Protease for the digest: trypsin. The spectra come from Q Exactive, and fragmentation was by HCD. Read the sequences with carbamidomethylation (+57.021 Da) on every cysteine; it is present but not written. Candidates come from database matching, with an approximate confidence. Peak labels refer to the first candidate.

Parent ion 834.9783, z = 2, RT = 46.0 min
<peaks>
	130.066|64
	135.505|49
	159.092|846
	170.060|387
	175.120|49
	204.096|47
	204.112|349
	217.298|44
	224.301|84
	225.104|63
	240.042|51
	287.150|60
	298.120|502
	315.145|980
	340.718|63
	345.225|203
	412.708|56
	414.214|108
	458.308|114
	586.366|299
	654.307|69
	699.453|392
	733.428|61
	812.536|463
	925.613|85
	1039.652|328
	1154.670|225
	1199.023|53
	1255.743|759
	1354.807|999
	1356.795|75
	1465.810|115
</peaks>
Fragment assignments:
y1 +R 175.120
y3 +GL 345.225
y4 +L 458.308
y5 +Q 586.366
y6 +L 699.453
y7 +L 812.536
y8 +L 925.613
y9 +N 1039.652
y11 +TD 1255.743
y12 +V 1354.807
b2 +WQ 315.145
b3 +V 414.214
y13-NH3²⁺ 733.428
b2-NH3 298.120
a2 287.150
W immonium 159.092
Best candidate: WQVTDNLLLQLGLR 99%
Modified residues: none
Formula: C76H125N21O21
Mass error: +3.7 ppm